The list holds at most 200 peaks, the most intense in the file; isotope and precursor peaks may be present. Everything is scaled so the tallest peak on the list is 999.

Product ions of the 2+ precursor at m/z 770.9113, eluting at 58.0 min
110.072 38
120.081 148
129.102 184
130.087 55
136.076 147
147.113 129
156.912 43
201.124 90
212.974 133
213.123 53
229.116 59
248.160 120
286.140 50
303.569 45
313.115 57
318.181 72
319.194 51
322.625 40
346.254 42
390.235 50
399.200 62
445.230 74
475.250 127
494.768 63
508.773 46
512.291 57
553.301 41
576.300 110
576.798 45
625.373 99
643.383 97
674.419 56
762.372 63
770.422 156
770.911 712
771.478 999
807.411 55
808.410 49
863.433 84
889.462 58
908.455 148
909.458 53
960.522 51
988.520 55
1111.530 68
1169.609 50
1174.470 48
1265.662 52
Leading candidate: [+27.9949]-RPYPYLAVYAATK
Certainty: 55%
Other candidates: none close
Observed mass: 1539.808 Da
Peak labels: 147.113 [y1+], 248.160 [y2+], 319.194 [y3+], 390.235 [y4+], 553.301 [y5+], 889.462 [b7+], 445.230 [b7++], 988.520 [b8+], 494.768 [b8++], 576.300 [b9++], 129.102 [y1-H2O+], 130.087 [y1-NH3+], 770.911 [p++], 136.076 [imm(Y)], 576.798 [b9++ M+1]

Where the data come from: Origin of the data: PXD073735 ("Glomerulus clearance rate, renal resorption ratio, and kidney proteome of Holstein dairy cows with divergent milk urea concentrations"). The sample was obtained from Bos taurus. Sample conditions: strain: German Holstein; material: kidney cortex and medulla; medium: total mixed ration, 15% crude protein. The peptides result from digestion with trypsin. The instrument used was Q Exactive HF.